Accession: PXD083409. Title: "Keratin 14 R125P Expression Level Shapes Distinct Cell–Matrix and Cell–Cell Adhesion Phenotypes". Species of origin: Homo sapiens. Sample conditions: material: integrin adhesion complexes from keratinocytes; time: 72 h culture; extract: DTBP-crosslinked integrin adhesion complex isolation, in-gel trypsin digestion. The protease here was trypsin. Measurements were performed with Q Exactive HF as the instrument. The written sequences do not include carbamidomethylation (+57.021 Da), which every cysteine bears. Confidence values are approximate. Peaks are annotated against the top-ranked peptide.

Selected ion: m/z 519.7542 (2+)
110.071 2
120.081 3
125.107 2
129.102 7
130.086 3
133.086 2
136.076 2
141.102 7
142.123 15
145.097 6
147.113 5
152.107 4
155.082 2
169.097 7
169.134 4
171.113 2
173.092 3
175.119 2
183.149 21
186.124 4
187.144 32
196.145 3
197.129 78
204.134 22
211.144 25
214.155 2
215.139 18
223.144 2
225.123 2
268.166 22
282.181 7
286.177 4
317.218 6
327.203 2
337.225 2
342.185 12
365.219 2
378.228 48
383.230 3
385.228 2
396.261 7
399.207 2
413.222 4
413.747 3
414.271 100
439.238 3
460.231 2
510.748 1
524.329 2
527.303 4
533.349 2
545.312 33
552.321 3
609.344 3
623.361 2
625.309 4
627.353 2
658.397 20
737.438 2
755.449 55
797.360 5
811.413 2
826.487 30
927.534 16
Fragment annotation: 120.081 F immonium; 175.119 y1+; 214.155 a2+; 225.123 b2-NH3+; 460.231 y3-H2O+; 510.748 p-H2O++; 625.309 y4+; 797.360 y6+
Proposed sequence: QLGDFW(+15.99)TR
Reliability: 0.30
Precursor neutral mass: 1037.494 Da